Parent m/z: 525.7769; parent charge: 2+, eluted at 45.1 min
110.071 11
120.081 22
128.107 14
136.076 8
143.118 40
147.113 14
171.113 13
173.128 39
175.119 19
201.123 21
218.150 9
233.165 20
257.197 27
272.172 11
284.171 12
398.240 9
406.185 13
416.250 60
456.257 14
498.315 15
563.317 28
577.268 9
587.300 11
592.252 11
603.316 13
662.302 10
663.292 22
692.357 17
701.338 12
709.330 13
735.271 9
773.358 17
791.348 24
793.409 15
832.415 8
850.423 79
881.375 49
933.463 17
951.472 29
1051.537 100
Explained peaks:
mz,ion
147.113,y1
218.150,y2
416.250,y4
563.317,y5
692.357,y6
793.409,y7
850.423,y8
951.472,y9
201.123,b2
398.240,y4-H2O
832.415,y8-H2O
933.463,y9-H2O
173.128,a2
120.081,imm. F
Peptide matches:
1. VTGTEFPTAK - confident, 99%
Mods: none | Theoretical neutral mass: 1049.5393 Da | Error: -0.1 ppm | Matched intensity: 41% | Bond coverage: 8 of 9 | Order taken from the database: P7-T8

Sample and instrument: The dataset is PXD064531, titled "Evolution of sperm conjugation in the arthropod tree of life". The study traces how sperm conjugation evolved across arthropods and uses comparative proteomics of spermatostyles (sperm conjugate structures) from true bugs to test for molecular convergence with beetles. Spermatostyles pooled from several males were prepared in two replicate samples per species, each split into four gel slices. The sample: organism: Cuerna striata; material: spermatostyles (pooled from several males); extract: SDS-PAGE gel slice, in-gel tryptic digest; fraction: gel slice 2. For digestion, trypsin was used. Data acquired on Orbitrap Fusion Lumos.